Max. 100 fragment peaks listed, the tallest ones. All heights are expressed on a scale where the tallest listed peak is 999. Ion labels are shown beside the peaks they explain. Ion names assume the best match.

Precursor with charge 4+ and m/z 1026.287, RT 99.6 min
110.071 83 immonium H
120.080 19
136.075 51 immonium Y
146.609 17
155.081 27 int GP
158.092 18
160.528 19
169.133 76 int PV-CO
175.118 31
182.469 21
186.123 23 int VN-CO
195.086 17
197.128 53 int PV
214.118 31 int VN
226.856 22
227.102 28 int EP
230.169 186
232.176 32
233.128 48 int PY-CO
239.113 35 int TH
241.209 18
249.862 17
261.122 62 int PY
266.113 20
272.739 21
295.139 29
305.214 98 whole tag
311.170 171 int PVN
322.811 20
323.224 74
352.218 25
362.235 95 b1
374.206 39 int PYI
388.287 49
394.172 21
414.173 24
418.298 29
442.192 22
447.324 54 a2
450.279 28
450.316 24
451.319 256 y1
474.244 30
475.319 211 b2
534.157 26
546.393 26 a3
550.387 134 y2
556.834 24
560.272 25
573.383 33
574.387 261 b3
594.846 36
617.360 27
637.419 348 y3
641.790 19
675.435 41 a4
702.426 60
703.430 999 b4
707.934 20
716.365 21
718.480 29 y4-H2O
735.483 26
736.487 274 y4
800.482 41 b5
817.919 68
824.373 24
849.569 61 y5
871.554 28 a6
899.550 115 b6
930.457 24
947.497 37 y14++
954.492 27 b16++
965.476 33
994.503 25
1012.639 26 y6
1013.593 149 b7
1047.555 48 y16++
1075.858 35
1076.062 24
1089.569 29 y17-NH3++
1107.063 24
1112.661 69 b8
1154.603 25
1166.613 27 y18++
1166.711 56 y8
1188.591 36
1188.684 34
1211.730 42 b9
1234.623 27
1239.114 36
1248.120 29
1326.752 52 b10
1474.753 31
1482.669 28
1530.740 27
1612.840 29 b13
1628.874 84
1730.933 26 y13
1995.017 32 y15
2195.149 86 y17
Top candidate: [TMTpro]-GLVEPVNVVDNGDGTHTVTYTPSQEGPYIVSVK[TMTpro] + a sodium ion in place of a proton (+21.982 Da) (site open), 0.90
From protein: Filamin-B (Flnb, Q80X90)

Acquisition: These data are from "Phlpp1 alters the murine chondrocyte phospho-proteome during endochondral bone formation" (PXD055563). The origin of the sample is Mus musculus. Cleaved with trypsin. MS instrument: Orbitrap Fusion Lumos.